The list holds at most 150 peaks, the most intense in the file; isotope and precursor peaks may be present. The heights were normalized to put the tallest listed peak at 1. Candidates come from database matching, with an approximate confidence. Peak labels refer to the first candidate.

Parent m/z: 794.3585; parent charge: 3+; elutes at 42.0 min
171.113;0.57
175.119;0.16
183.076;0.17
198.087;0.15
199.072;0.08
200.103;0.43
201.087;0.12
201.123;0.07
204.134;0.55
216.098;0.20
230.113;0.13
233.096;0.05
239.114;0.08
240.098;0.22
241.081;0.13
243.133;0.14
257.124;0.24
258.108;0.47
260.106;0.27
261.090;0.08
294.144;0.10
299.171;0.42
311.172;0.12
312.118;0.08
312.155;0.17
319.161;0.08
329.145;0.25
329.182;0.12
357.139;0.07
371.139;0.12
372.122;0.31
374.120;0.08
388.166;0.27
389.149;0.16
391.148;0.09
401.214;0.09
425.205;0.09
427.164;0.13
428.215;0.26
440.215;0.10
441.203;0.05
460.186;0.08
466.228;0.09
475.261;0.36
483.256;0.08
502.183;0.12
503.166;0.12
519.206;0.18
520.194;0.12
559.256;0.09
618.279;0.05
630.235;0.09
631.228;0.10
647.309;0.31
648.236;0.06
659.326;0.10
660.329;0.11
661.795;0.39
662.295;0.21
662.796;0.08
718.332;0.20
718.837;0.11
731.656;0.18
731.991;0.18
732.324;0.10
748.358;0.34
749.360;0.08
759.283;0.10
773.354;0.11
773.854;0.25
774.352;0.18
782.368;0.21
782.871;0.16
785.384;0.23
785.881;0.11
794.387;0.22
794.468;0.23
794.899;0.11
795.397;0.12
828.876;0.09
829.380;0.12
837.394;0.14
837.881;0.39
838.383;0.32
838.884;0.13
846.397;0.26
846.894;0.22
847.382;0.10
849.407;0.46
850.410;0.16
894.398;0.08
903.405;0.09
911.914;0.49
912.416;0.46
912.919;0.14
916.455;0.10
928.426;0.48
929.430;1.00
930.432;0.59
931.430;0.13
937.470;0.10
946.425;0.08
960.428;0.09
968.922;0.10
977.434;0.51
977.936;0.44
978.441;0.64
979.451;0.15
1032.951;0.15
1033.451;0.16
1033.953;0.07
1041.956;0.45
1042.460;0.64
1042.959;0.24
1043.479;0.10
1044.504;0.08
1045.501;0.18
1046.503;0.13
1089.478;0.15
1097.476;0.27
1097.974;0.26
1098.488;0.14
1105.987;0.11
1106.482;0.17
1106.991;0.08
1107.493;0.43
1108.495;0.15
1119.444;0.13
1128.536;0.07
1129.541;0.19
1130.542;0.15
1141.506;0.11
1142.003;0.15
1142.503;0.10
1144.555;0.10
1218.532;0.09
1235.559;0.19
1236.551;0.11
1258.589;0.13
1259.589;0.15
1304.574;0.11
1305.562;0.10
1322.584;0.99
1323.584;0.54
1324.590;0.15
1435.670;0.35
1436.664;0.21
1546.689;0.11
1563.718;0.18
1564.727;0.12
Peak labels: 204.134 = y2, 319.161 = y3, 475.261 = y4, 647.309 = y6, 748.358 = y7, 849.407 = y8, 425.205 = y8 2+, 978.441 = y9, 1107.493 = y10, 1235.559 = y11, 618.279 = y11 2+, 1322.584 = y12, 661.795 = y12 2+, 1435.670 = y13, 718.332 = y13 2+, 1563.718 = y14, 782.368 = y14 2+, 846.397 = y15 2+, 911.914 = y16 2+, 977.434 = y17 2+, 1041.956 = y18 2+, 1105.987 = y19 2+, 1141.506 = y20 2+, 171.113 = b2, 299.171 = b3, 428.215 = b4, 559.256 = b5, 1089.478 = b19 2+, 960.428 = y9-H2O, 1218.532 = y11-NH3, 1304.574 = y12-H2O, 1546.689 = y14-NH3, 773.354 = y14-H2O 2+, 773.854 = y14-NH3 2+, 837.394 = y15-H2O 2+, 837.881 = y15-NH3 2+, 903.405 = y16-NH3 2+, 968.922 = y17-NH3 2+, 1032.951 = y18-H2O 2+, 1097.476 = y19-NH3 2+, 1042.460 = b9-NH3, 198.087 = int(SQ-H2O), 200.103 = int(AQ), 201.123 = int(IS), 216.098 = int(SQ), 230.113 = int(QE-CO), 233.096 = int(EM-CO), 240.098 = int(QE-H2O), 257.124 = int(QQ), 258.108 = int(QE), 260.106 = int(MQ), 261.090 = int(EM), 311.172 = int(QIS-H2O), 329.145 = int(AQE), 329.182 = int(QIS), 371.139 = int(QEM-H2O), 388.166 = int(MQQ), 389.149 = int(QEM), 391.148 = int(MMQ), 460.186 = int(AQEM), 519.206 = int(MMQQ), 662.295 = y12 2+ iso1, 662.796 = y12 2+ iso2, 718.837 = y13 2+ iso1, 749.360 = y7 iso1, 774.352 = y14-NH3 2+ iso1, 782.871 = y14 2+ iso1, 838.383 = y15-NH3 2+ iso1, 838.884 = y15-NH3 2+ iso2, 846.894 = y15 2+ iso1, 850.410 = y8 iso1, 912.416 = y16 2+ iso1, 912.919 = y16 2+ iso2, 977.936 = y17 2+ iso1, 979.451 = y9 iso1, 1033.451 = y18-H2O 2+ iso1, 1033.953 = y18-H2O 2+ iso2, 1097.974 = y19-NH3 2+ iso1, 1106.482 = y19 2+ iso1, 1106.991 = y19 2+ iso2, 1108.495 = y10 iso1, 1142.003 = y20 2+ iso1, 1142.503 = y20 2+ iso2, 1323.584 = y12 iso1, 1324.590 = y12 iso2, 1436.664 = y13 iso1, 1564.727 = y14 iso1
Peptide: VAQEMMQQISQEETTGDRDGK
Conf.: 90%
Close rivals: none in contention
Elemental formula: C94H157N29O39S2
Mass error: -4.1 ppm
Bonds covered: 18 of 20
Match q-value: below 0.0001
Taxon: Myxococcus xanthus
Stretches of unproven order: G16-D17, G20-K21

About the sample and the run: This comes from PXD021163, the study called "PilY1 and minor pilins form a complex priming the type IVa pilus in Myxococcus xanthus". Source organism: Myxococcus xanthus DK 1622. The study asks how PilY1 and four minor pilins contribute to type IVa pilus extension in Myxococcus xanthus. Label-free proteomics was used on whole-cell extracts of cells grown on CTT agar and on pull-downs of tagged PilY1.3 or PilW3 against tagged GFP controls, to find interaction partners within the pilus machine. Sample conditions: strain: DK1622 derivative. Peptides were produced with trypsin as the protease. Measured on Q Exactive.